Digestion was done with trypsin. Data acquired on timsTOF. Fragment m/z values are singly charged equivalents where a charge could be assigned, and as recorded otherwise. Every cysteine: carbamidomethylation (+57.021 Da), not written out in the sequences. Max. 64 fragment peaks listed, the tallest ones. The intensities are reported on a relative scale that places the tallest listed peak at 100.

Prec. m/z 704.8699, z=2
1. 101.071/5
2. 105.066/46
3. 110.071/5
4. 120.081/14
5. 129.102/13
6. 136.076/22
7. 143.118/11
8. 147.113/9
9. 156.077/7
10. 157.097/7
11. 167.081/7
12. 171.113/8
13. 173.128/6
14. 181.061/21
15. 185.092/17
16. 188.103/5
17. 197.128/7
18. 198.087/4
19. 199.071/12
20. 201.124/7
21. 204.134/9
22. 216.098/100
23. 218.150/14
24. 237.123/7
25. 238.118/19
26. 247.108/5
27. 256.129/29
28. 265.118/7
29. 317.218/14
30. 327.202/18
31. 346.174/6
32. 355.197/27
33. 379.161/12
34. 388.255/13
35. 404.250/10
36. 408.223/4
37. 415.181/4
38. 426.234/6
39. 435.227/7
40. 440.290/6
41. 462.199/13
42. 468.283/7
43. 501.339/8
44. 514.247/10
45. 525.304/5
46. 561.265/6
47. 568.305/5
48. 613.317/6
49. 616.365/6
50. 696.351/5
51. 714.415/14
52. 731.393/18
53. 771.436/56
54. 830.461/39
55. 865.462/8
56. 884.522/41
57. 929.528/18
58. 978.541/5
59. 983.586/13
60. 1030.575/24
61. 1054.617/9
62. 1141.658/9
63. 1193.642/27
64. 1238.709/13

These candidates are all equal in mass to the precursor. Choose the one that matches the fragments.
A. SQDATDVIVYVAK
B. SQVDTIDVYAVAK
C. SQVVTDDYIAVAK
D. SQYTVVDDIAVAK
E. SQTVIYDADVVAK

Result: D, SQYTVVDDIAVAK. Matches (b and y ions) = 5 for A, 6 for B, 7 for C, 13 for D and 5 for E.

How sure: 0.99
Labelled peaks: 216.098 is b2, 830.461 is y8, 1193.642 is y11, 1030.575 is y10, 136.076 is imm. Y, 929.528 is y9, 731.393 is y7, 218.150 is y2, 317.218 is y3, 388.255 is y4, 129.102 is y1-H2O, 462.199 is b4-H2O, 199.071 is b2-NH3, 379.161 is b3, 143.118 is internal AV-CO, 147.113 is y1, 171.113 is internal AV, 501.339 is y5, 201.124 is y2-NH3, 237.123 is internal YT-CO, 265.118 is internal YT, 616.365 is y6, 561.265 is b5-H2O, 101.071 is imm. Q, 247.108 is internal YT-H2O, 188.103 is a2, 696.351 is parent-NH3 2+, 415.181 is internal DDIA, 198.087 is b2-H2O